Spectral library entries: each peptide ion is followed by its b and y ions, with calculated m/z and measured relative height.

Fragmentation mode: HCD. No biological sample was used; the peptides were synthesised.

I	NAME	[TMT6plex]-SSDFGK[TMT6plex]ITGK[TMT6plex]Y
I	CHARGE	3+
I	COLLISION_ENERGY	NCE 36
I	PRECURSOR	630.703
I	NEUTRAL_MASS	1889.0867
182.081 ... 1 = y1
317.202 ... 18 = b1
404.234 ... 8 = b2
519.261 ... 100 = b3
539.339 ... 8 = y2
540.808 ... 38 = b6++
584.379 ... 5 = y6++
596.361 ... 35 = y3
597.350 ... 26 = b7++
612.889 ... 15 = y7++
647.874 ... 14 = b8++
666.330 ... 11 = b4
676.385 ... 7 = b9++
686.424 ... 88 = y8++
697.408 ... 57 = y4
723.351 ... 12 = b5
743.937 ... 10 = y9++
787.453 ... 27 = y10++
810.492 ... 29 = y5
1080.609 ... 5 = b6
1193.693 ... 5 = b7
1224.772 ... 2 = y7

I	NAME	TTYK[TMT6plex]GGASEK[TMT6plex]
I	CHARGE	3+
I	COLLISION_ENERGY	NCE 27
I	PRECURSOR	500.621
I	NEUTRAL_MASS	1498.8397
203.103 ... 29 = b2
296.679 ... 12 = y3++
332.197 ... 5 = y4++
362.216 ... 19 = b4++
376.276 ... 38 = y1
390.726 ... 6 = b5++
419.237 ... 8 = b6++
454.756 ... 15 = b7++
505.318 ... 34 = y2
567.848 ... 71 = y7++
592.350 ... 100 = y3
649.379 ... 90 = y8++
663.387 ... 35 = y4
699.903 ... 5 = y9++
720.409 ... 22 = y5
723.424 ... 8 = b4
777.430 ... 47 = y6
780.445 ... 6 = b5

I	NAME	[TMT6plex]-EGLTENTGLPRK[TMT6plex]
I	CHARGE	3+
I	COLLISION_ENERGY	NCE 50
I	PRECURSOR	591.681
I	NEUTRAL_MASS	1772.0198
315.218 ... 7 = y3++
359.213 ... 57 = b1
376.276 ... 100 = y1
400.271 ... 5 = y5++
416.234 ... 88 = b2
450.795 ... 3 = y6++
507.816 ... 5 = y7++
529.318 ... 93 = b3
532.377 ... 3 = y2
622.862 ... 1 = y9++
629.430 ... 12 = y3
630.366 ... 59 = b4
707.914 ... 2 = y11++
759.409 ... 56 = b5
799.535 ... 7 = y5
873.452 ... 32 = b6
900.583 ... 6 = y6
974.499 ... 8 = b7
1014.626 ... 5 = y7
1031.521 ... 13 = b8
1143.668 ... 7 = y8
1241.657 ... 4 = b10
1244.716 ... 6 = y9
1397.759 ... 2 = b11

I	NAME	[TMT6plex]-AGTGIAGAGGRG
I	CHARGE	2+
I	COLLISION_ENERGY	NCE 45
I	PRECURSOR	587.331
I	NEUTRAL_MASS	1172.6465
232.140 ... 6 = y2
289.162 ... 5 = y3
301.207 ... 41 = b1
346.183 ... 13 = y4
358.229 ... 22 = b2
417.220 ... 6 = y5
459.276 ... 29 = b3
474.242 ... 18 = y6
516.298 ... 100 = b4
545.279 ... 29 = y7
629.382 ... 65 = b5
700.419 ... 37 = b6
715.385 ... 24 = y9
757.441 ... 55 = b7
816.432 ... 15 = y10
828.478 ... 12 = b8
873.454 ... 31 = y11
885.499 ... 9 = b9
942.521 ... 5 = b10

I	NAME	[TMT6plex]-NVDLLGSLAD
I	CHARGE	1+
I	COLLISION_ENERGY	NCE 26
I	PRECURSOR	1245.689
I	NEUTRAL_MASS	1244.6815
344.213 ... 8 = b1
443.282 ... 16 = b2
558.308 ... 58 = b3
575.304 ... 1 = y6
671.393 ... 47 = b4
784.477 ... 98 = b5
841.498 ... 35 = b6
928.530 ... 56 = b7
1041.614 ... 81 = b8
1112.651 ... 100 = b9

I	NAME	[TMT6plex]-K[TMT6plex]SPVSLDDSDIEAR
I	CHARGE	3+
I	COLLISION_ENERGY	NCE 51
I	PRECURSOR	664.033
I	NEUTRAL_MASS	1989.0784
175.119 ... 84 = y1
246.156 ... 100 = y2
294.218 ... 19 = b1++
337.734 ... 35 = b2++
375.199 ... 8 = y3
386.260 ... 5 = b3++
403.188 ... 3 = y7++
435.794 ... 20 = b4++
479.310 ... 21 = b5++
488.283 ... 46 = y4
535.852 ... 2 = b6++
587.428 ... 14 = b1
593.366 ... 9 = b7++
603.310 ... 3 = y5
650.879 ... 9 = b8++
674.460 ... 6 = b2
690.342 ... 21 = y6
694.395 ... 1 = b9++
751.909 ... 2 = b10++
805.369 ... 10 = y7
870.581 ... 2 = b4
920.396 ... 3 = y8
957.613 ... 1 = b5
1033.480 ... 1 = y9
1120.512 ... 2 = y10

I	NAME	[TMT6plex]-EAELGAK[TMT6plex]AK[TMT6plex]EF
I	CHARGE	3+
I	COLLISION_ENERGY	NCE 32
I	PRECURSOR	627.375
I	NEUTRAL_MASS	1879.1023
359.213 ... 55 = b1
430.250 ... 23 = b2
540.845 ... 19 = y5++
559.292 ... 63 = b3
576.363 ... 16 = y6++
579.350 ... 36 = b7++
604.874 ... 44 = y7++
614.869 ... 39 = b8++
652.387 ... 25 = y3
661.416 ... 100 = y8++
672.377 ... 32 = b4
723.424 ... 43 = y4
725.937 ... 32 = y9++
729.398 ... 15 = b5
761.456 ... 100 = y10++
800.435 ... 15 = b6
1208.740 ... 8 = y7

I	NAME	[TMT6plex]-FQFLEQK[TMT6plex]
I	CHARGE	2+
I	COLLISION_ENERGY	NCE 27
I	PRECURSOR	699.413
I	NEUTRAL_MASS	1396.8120
376.276 ... 54 = y1
377.239 ... 100 = b1
504.334 ... 89 = y2
505.297 ... 68 = b2
633.377 ... 60 = y3
652.366 ... 50 = b3
746.461 ... 51 = y4
765.450 ... 43 = b4
893.529 ... 53 = y5
894.492 ... 68 = b5
1021.588 ... 49 = y6

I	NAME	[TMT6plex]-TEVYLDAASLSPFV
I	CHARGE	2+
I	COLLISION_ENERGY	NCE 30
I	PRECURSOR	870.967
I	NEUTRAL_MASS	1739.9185
265.155 ... 31 = y2
362.207 ... 100 = y3
449.239 ... 30 = y4
559.329 ... 23 = b3
722.392 ... 23 = b4
835.476 ... 21 = b5
950.503 ... 35 = b6
1021.540 ... 22 = b7
1092.578 ... 43 = b8
1179.609 ... 24 = b9
1379.726 ... 46 = b11

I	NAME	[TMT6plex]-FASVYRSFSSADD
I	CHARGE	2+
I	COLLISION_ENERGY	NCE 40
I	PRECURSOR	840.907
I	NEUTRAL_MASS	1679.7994
134.045 ... 8 = y1
249.072 ... 28 = y2
320.109 ... 6 = y3
377.239 ... 75 = b1
407.141 ... 3 = y4
448.276 ... 39 = b2
477.274 ... 25 = b6++
520.790 ... 6 = b7++
535.308 ... 80 = b3
634.376 ... 100 = b4
681.356 ... 8 = b10++
716.875 ... 6 = b11++
774.388 ... 35 = b12++
797.440 ... 37 = b5
884.374 ... 6 = y8
1047.438 ... 9 = y9
1233.538 ... 13 = y11
1304.575 ... 22 = y12